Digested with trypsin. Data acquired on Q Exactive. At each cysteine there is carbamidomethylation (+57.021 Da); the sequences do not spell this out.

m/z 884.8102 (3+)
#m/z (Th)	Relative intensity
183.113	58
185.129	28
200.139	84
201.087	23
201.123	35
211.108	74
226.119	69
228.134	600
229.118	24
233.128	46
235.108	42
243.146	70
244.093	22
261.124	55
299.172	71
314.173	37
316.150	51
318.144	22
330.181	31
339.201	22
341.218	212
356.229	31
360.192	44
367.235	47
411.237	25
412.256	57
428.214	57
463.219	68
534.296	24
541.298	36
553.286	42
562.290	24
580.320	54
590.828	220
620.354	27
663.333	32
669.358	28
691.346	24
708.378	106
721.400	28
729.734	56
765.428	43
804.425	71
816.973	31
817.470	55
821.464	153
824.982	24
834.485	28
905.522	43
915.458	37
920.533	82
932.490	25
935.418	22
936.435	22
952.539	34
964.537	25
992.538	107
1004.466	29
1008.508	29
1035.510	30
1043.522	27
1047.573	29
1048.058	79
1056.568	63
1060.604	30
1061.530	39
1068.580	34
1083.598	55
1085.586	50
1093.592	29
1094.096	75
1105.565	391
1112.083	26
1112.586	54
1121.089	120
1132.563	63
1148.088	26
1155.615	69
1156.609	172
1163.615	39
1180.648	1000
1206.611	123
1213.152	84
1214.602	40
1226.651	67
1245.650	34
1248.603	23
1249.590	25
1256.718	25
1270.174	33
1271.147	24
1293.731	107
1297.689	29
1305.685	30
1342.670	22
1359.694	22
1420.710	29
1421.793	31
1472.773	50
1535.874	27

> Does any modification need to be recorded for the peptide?
No, there is none to report.

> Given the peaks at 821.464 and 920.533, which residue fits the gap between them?
A residue mass of 99.068, that of valine (V), matches the observed gap of 99.069.

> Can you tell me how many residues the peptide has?
A total of 22 residues.

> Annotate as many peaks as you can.
internal-LA 185.129, a2 200.139, internal-AE 201.087, b2-NH3 211.108, b2 228.134, internal-PY-CO 233.128, internal-NK 243.146, internal-PY 261.124, internal-NLA 299.172, internal-LAE 314.173, b3 341.218, internal-LNK 356.229, internal-PYV 360.192, y6²⁺ 411.237, b4 412.256, internal-NLAE 428.214, b5 541.298, y4 580.320, y9²⁺ 590.828, b6 669.358, y5 708.378, y6 821.464, y13²⁺ 824.982, y7 920.533, y16²⁺ 992.538, b9 1004.466, y17-NH3²⁺ 1048.058, y17²⁺ 1056.568, y8 1083.598, y18-H2O²⁺ 1112.083, y18-H2O²⁺ M+1 1112.586, y18²⁺ 1121.089, y19-NH3²⁺ 1148.088, y19²⁺ 1156.609, y9-NH3 1163.615, y9 1180.648, y20²⁺ 1213.152, y21²⁺ 1270.174, y10 1293.731, b12-NH3 1342.670, b12 1359.694, b13 1472.773, y12 1535.874

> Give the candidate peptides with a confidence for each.
INLAEQGYDLNKIPYVIQYNKR [0.99]
Probably mixed in: EVDQAASYALTGAVFAR (2+), giving b2 229.118, y6 620.354, y7 721.400, y8 834.485, y9 905.522, b9 935.418, y10 1068.580, y11 1155.615, y12 1226.651, y13 1297.689